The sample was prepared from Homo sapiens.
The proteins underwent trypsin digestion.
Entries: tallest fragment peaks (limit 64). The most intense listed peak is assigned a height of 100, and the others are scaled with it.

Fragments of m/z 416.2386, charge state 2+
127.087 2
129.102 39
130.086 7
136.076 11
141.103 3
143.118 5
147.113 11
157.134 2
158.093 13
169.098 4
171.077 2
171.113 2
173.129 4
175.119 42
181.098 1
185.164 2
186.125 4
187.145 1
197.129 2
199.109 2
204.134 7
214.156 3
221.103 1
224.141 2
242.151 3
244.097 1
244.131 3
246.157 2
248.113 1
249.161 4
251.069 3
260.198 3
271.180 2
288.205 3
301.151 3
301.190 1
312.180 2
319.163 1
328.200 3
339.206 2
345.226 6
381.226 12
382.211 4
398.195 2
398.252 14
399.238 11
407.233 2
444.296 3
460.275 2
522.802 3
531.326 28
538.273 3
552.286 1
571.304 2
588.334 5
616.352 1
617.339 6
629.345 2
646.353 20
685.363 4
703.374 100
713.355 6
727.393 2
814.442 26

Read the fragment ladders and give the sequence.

Neutral mass 830.463 Da (precursor m/z 416.2386, 2+).

Take water plus a proton (19.018) as the start and read the y series from the C-terminus:
y1 175.119: +156.101 = R
y2 288.205: +113.086 = L/I
y3 345.226: +57.021 = G
y4 444.296: +99.070 = V
y5 531.326: +87.030 = S
y6 646.353: +115.027 = D
y7 703.374: +57.021 = G
The last y ion falls 128.10 short of MH+, which corresponds to K

Stepping through the b ions from the N-terminus, beginning from a proton (1.007):
b2 186.125: +185.118 = a gap that may be G + K (this step gives no order)
b3 301.151: +115.026 = D

Peptide: KGDSVGLR | calculated mass: 830.461 Da. Note that the steps do not separate L from I.

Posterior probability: 99%
Peak annotations:
int. GL-CO 143.118
y1-NH3 158.093
b2-NH3 169.098
int. GL 171.113
y1 175.119
b2 186.125
b5(2+) 244.131
y2-NH3 271.180
y2 288.205
b3 301.151
y3-NH3 328.200
y3 345.226
precursor-H2O(2+) 407.233
y4 444.296
y5 531.326
y6 646.353
y7-H2O 685.363
y7 703.374